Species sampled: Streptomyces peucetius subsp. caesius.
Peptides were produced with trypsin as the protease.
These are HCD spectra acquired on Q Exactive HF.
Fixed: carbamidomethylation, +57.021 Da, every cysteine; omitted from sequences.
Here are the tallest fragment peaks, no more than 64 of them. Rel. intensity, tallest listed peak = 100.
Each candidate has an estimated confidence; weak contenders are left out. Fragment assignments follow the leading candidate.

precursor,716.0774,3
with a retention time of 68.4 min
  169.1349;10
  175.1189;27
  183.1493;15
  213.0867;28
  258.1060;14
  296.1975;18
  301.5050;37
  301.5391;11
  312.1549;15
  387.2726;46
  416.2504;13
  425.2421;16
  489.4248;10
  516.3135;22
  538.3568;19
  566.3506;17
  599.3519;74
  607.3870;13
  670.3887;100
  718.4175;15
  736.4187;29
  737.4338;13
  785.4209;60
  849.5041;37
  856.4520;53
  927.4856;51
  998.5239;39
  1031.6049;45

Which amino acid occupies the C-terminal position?
R, arginine.

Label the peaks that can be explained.
175.1189 y1 +R | 387.2726 y3 +VL | 599.3519 y5 +PD | 670.3887 y6 +A | 785.4209 y7 +D | 856.4520 y8 +A | 927.4856 y9 +A | 998.5239 y10 +A | 425.2421 b4 | 736.4187 b7 +PLT | 849.5041 b8 +L | 718.4175 b7-H2O | 1031.6049 b10-H2O | 183.1493 a2 | 213.0867 internal PD | 258.1060 internal AAD | 312.1549 internal PDV | 538.3568 internal PLTLL

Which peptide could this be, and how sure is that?
* LPDVPLTLLSVAAADAPDVLR, very strong

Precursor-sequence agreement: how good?
From the calculated m/z, 716.0754, an error of +2.7 ppm follows.

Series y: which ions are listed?
y1, y3, y5, y6, y7, y8, y9 and y10.

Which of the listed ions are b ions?
b4, b7 and b8.

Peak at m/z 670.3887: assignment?
m/z 670.3887 is identified as y6, representing the last 6 residues (APDVLR), charge 1+.